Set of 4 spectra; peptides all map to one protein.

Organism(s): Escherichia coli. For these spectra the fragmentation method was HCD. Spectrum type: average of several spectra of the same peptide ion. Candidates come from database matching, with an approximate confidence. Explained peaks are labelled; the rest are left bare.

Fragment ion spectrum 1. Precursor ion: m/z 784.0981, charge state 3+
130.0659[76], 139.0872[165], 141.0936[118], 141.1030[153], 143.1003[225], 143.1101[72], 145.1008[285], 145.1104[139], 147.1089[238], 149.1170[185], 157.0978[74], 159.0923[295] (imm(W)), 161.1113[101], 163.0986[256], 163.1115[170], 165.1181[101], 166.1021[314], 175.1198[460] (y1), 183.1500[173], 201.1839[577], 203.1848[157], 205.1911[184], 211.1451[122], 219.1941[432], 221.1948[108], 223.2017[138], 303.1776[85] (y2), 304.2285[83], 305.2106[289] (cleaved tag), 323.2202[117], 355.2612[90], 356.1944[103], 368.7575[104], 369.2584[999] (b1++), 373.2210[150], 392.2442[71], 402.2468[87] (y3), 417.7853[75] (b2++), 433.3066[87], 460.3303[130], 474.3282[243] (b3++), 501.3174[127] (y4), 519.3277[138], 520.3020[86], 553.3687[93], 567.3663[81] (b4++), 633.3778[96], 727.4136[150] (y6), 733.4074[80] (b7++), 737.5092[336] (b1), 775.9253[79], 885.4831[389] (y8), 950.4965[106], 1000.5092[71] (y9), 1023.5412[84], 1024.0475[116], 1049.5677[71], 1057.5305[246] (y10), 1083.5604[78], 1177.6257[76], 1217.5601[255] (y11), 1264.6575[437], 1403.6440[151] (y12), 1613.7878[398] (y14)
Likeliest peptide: [iTRAQ8plex]-K[iTRAQ8plex]PLWC[Carbamidomethyl]GDTGPEVVQR
Conf.: near certain
Lower-ranked matches: none

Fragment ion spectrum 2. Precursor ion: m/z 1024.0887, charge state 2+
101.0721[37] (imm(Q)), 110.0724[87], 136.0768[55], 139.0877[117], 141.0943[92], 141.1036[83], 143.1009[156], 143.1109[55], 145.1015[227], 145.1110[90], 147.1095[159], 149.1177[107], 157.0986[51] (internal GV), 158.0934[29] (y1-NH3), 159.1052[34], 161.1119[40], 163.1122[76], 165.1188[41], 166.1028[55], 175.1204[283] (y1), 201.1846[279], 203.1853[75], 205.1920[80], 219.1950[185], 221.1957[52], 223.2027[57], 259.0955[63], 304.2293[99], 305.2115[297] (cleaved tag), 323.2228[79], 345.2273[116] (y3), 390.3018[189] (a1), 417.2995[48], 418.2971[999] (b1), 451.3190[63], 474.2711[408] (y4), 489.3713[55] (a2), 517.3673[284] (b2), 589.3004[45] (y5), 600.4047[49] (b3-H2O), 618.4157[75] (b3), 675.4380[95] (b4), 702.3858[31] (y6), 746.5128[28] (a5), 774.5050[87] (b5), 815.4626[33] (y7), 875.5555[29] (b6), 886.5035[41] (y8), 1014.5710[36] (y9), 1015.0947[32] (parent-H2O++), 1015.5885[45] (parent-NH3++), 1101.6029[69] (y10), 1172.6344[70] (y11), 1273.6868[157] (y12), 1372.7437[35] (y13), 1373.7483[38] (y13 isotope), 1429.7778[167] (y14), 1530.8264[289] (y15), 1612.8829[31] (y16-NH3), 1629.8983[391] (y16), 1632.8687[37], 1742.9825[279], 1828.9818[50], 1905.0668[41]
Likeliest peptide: [iTRAQ8plex]-IVTGVTASQALLDEAVR
Conf.: near certain
Lower-ranked matches: none

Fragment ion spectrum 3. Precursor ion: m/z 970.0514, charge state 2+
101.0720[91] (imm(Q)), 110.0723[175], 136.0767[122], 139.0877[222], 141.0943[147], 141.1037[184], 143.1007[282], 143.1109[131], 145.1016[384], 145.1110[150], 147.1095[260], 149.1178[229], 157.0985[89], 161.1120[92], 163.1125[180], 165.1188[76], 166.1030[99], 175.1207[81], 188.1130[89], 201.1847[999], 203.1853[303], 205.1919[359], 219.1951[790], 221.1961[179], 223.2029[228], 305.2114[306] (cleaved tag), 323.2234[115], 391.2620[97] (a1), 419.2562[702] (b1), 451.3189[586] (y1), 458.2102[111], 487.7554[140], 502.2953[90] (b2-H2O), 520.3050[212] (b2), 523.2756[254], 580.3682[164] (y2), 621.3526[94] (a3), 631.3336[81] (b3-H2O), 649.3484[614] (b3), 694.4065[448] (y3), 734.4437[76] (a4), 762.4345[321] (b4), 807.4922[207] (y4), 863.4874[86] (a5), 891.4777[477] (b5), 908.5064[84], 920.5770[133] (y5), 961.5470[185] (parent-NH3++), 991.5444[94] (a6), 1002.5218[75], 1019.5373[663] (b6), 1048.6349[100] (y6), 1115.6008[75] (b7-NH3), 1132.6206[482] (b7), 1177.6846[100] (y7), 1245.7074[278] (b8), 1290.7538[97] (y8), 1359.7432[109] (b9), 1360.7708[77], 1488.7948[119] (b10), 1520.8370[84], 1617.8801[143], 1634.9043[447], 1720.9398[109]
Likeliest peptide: [iTRAQ8plex]-NTELEQLINEK[iTRAQ8plex]
Conf.: near certain
Lower-ranked matches: none

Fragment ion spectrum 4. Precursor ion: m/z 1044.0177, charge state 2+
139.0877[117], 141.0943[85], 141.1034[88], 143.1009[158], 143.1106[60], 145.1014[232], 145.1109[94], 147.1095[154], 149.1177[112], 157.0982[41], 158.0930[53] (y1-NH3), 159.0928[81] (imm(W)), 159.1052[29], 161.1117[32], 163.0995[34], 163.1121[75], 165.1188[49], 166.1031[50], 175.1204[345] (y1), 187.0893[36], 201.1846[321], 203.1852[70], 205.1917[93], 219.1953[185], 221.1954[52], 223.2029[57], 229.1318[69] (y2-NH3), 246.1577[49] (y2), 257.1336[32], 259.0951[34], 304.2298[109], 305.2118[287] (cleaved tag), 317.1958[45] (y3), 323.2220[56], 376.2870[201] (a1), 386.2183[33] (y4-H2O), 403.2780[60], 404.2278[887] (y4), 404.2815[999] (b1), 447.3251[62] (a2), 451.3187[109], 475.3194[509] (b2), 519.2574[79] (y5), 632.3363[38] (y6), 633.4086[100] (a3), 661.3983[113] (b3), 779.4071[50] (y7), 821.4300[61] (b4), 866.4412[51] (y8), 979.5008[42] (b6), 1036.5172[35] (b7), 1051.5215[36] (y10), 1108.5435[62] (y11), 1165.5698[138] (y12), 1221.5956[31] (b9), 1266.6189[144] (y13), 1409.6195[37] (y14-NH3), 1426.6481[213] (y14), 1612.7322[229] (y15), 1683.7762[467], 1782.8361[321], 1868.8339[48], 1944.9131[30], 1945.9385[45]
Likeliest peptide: [iTRAQ8plex]-VAWC[Carbamidomethyl]TGGGQSFIDSAAR
Conf.: near certain
Lower-ranked matches: none

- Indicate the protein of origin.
  GTP cyclohydrolase 1 type 2 homolog (ybgI, P0AFP6).

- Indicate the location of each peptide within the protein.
  NTELEQLINEK (3-13), IVTGVTASQALLDEAVR (38-54), KPLWCGDTGPEVVQR (153-167), VAWCTGGGQSFIDSAAR (168-184).

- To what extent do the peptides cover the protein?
  Sequence coverage is 24% (60 of 247 residues).